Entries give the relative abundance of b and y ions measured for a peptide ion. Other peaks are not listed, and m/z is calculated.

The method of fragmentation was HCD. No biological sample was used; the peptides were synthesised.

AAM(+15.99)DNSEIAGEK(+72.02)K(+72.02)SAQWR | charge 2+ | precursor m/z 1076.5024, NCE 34
143.081,5 = b2
175.119,23 = y1
290.117,8 = b3
361.198,15 = y2
405.144,8 = b4
489.257,14 = y3
519.187,4 = b5
560.294,17 = y4
606.219,5 = b6
647.326,42 = y5
847.442,23 = y6
1047.558,26 = y7
1176.601,7 = y8
1233.622,82 = y9
1304.659,100 = y10
1417.743,36 = y11
1546.786,16 = y12
1633.818,13 = y13

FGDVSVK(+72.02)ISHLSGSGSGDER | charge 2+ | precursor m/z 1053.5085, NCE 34
175.119,32 = y1
205.097,4 = b2
304.162,99 = y2
320.124,54 = b3
419.188,11 = y3
419.193,11 = b4
476.210,3 = y4
506.225,16 = b5
551.250,2 = y11²⁺
563.242,3 = y5
594.766,3 = y12²⁺
605.293,5 = b6
620.263,9 = y6
707.295,7 = y7
751.366,9 = y14²⁺
764.317,21 = y8
800.900,6 = y15²⁺
805.409,6 = b7
844.416,8 = y16²⁺
844.418,8 = b17²⁺
851.349,59 = y9
893.950,7 = y17²⁺
918.493,5 = b8
964.433,39 = y10
1101.492,44 = y11
1142.584,10 = b10
1188.524,100 = y12
1255.668,6 = b11
1301.608,55 = y13
1342.700,4 = b12
1501.724,39 = y14
1600.792,10 = y15
1687.825,16 = y16
1687.829,16 = b17
1802.856,7 = b18

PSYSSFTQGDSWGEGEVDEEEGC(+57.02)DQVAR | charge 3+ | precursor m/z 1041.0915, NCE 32
175.119,52 = y1
185.092,10 = b2
246.156,48 = y2
345.224,11 = y3
348.155,10 = b3
435.187,11 = b4
467.706,3 = y8²⁺
473.283,14 = y4
522.219,5 = b5
532.227,1 = y9²⁺
588.310,19 = y5
596.749,5 = y10²⁺
669.288,14 = b6
703.796,1 = y12²⁺
748.341,25 = y6
770.336,13 = b7
796.828,6 = y14²⁺
805.362,100 = y7
898.394,15 = b8
934.405,50 = y8
982.900,6 = y17²⁺
1063.447,24 = y9
1070.443,14 = b10
1157.475,6 = b11
1192.490,17 = y10
1226.993,1 = y22²⁺
1307.517,58 = y11
1343.554,5 = b12
1400.575,4 = b13
1406.585,17 = y12
1512.607,4 = y27²⁺
1529.618,1 = b14
1592.649,6 = y14
1715.682,2 = b16
1721.692,1 = y15
1778.713,8 = y16
1814.750,9 = b17

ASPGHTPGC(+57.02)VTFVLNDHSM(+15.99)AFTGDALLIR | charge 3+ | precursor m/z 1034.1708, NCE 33
175.119,64 = y1
288.203,13 = y2
401.287,11 = y3
450.210,38 = b5
551.257,64 = b6
585.408,100 = y5
724.372,15 = y13²⁺
757.457,32 = y7
858.504,40 = y8
895.449,14 = y16²⁺
1005.573,38 = y9
1069.041,15 = y19²⁺
1076.610,44 = y10
1227.101,21 = y22²⁺
1310.677,36 = y12
1447.736,20 = y13
1562.763,13 = y14
1789.890,14 = y16

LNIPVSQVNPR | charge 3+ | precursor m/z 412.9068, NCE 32
136.589,4 = y2²⁺
175.119,71 = y1
228.134,80 = b2
272.172,41 = y2
341.218,19 = b3
386.215,67 = y3
438.271,23 = b4
448.751,13 = y8²⁺
485.283,100 = y4
505.293,1 = y9²⁺
537.340,15 = b5
562.315,9 = y10²⁺
613.342,36 = y5
624.372,8 = b6
700.374,41 = y6
752.430,6 = b7
799.442,3 = y7
896.495,3 = y8

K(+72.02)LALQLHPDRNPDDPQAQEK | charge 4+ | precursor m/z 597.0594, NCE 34
147.113,18 = y1
276.155,11 = y2
313.697,1 = b5²⁺
314.207,18 = b2
350.685,5 = y6²⁺
385.245,21 = b3
404.214,5 = y3
408.198,3 = y7²⁺
438.769,1 = b7²⁺
475.251,13 = y4
498.329,4 = b4
514.238,4 = y9²⁺
549.589,8 = y14³⁺
562.625,8 = b14³⁺
587.283,3 = y15³⁺
626.387,8 = b5
629.970,4 = y16³⁺
637.662,4 = b16³⁺
649.310,7 = y11²⁺
661.341,2 = b17³⁺
667.664,14 = y17³⁺
691.343,53 = y18³⁺
700.362,95 = y6
706.824,2 = y12²⁺
729.038,21 = y19³⁺
739.471,7 = b6
755.350,100 = y13²⁺
815.389,16 = y7
823.880,32 = y14²⁺
843.434,10 = b14²⁺
876.530,2 = b7
880.422,28 = y15²⁺
891.960,2 = b15²⁺
930.416,2 = y8
944.451,12 = y16²⁺
955.990,4 = b16²⁺
1000.993,4 = y17²⁺
1027.469,7 = y9
1141.512,1 = y10
1509.693,3 = y13

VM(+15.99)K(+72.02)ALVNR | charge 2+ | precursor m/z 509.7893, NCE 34
175.119,33 = y1
247.111,14 = b2
289.162,12 = y2
386.737,4 = y6²⁺
388.230,17 = y3
447.227,8 = b3
460.255,15 = y7²⁺
501.314,29 = y4
518.264,3 = b4
572.352,62 = y5
631.348,2 = b5
772.468,100 = y6
919.503,8 = y7

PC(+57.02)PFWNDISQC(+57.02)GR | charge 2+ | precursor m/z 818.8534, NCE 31
175.119,12 = y1
232.140,5 = y2
258.091,100 = b2
355.143,5 = b3
360.677,1 = y6²⁺
392.171,10 = y3
418.190,1 = y7²⁺
475.211,2 = y8²⁺
502.212,6 = b4
520.230,5 = y4
568.251,2 = y9²⁺
607.262,27 = y5
641.785,1 = y10²⁺
688.291,3 = b5
690.312,29 = y11²⁺
720.346,23 = y6
770.327,14 = y12²⁺
835.373,19 = y7
917.361,3 = b7
949.416,46 = y8
1117.477,1 = b9
1135.495,37 = y9
1282.563,11 = y10
1379.616,100 = y11
1539.647,2 = y12

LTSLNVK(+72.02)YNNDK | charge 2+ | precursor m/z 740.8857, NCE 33
147.113,15 = y1
215.139,24 = b2
262.140,9 = y2
302.171,6 = b3
376.183,20 = y3
476.740,5 = y7²⁺
490.226,39 = y4
529.298,6 = b5
653.289,89 = y5
853.405,100 = y6
952.473,44 = y7
1066.516,71 = y8
1179.600,13 = y9
1219.632,25 = b10
1266.632,45 = y10
1367.680,12 = y11

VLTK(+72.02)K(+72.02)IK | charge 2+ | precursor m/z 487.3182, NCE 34
147.113,18 = y1
213.160,17 = b2
260.197,13 = y2
314.207,4 = b3
330.718,1 = y4²⁺
381.242,7 = y5²⁺
437.784,4 = y6²⁺
460.313,26 = y3
514.324,2 = b4
660.429,22 = y4
714.440,1 = b5
761.477,100 = y5
874.561,27 = y6

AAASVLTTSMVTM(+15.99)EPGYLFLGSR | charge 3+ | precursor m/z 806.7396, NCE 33
143.081,12 = b2
175.119,23 = y1
214.119,8 = b3
262.151,4 = y2
301.151,4 = b4
319.172,10 = y3
400.219,5 = b5
432.257,11 = y4
505.277,6 = y9²⁺
513.303,4 = b6
579.325,18 = y5
692.409,17 = y6
855.472,8 = y7
912.494,20 = y8
1009.547,100 = y9
1138.569,21 = y21²⁺
1138.589,21 = y10
1285.625,7 = y11
1386.672,13 = y12
1485.741,4 = y13

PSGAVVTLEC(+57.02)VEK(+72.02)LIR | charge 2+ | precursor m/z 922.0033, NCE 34
175.119,46 = y1
185.092,12 = b2
242.114,29 = b3
288.203,11 = y2
313.151,100 = b4
401.287,9 = y3
412.219,78 = b5
511.287,22 = b6
601.403,14 = y4
612.335,8 = b7
730.446,7 = y5
829.514,9 = y6
854.462,6 = b9
1658.915,7 = y14

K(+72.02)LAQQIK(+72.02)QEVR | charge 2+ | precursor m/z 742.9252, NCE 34
175.119,17 = y1
274.187,14 = y2
314.207,26 = b2
366.206,1 = y5²⁺
385.245,31 = b3
403.230,7 = y3
422.748,1 = y6²⁺
513.303,5 = b4
531.289,16 = y4
641.362,5 = b5
731.405,36 = y5
754.446,2 = b6
844.489,30 = y6
972.547,39 = y7
1100.606,38 = y8
1171.643,100 = y9
1284.727,22 = y10